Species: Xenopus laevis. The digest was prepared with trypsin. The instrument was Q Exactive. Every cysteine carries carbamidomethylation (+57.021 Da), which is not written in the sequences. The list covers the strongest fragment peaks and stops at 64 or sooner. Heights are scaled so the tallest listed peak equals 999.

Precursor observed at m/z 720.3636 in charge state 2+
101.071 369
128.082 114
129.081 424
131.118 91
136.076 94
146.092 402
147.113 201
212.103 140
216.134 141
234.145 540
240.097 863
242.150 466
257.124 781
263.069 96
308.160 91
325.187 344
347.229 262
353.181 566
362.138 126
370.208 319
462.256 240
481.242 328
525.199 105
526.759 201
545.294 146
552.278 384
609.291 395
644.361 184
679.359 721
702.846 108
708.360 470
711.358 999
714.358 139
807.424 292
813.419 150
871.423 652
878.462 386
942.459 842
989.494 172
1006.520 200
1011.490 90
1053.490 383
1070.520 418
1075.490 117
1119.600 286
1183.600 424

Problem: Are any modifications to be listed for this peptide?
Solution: Yes, the following: oxidation on M8.

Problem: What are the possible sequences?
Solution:
  QQIQAYVM[Oxidation]DISK: very high

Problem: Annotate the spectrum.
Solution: [(101.071, "a1"), (136.076, "imm Y"), (147.113, "y1"), (216.134, "y2-H2O"), (234.145, "y2"), (240.097, "b2-NH3"), (242.150, "int(QI)"), (257.124, "b2"), (263.069, "int(M[Oxidation]D)"), (347.229, "y3"), (353.181, "b3-NH3"), (362.138, "int(VM[Oxidation]D)"), (370.208, "b3"), (462.256, "y4"), (481.242, "b4-NH3"), (525.199, "int(YVM[Oxidation]D)"), (526.759, "y9-H2O^2+"), (545.294, "y5-CH4SO"), (552.278, "b5-NH3"), (609.291, "y5"), (644.361, "y6-CH4SO"), (708.360, "y6"), (711.358, "precursor-H2O^2+"), (714.358, "b6-H2O"), (807.424, "y7-CH4SO"), (813.419, "b7-H2O"), (871.423, "y7"), (878.462, "y8-CH4SO"), (942.459, "y8"), (1006.520, "y9-CH4SO"), (1053.490, "y9-NH3"), (1070.520, "y9"), (1075.490, "b9-H2O"), (1119.600, "y10-CH4SO"), (1183.600, "y10")]

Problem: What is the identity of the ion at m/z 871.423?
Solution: m/z 871.423 is assigned as y7, that is, the last 7 residues (YVMDISK), charge 1+.

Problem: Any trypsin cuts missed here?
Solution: Missed cleavages: none.

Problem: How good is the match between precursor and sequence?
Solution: Theoretical m/z = 720.3636, thus error = 0.0 ppm.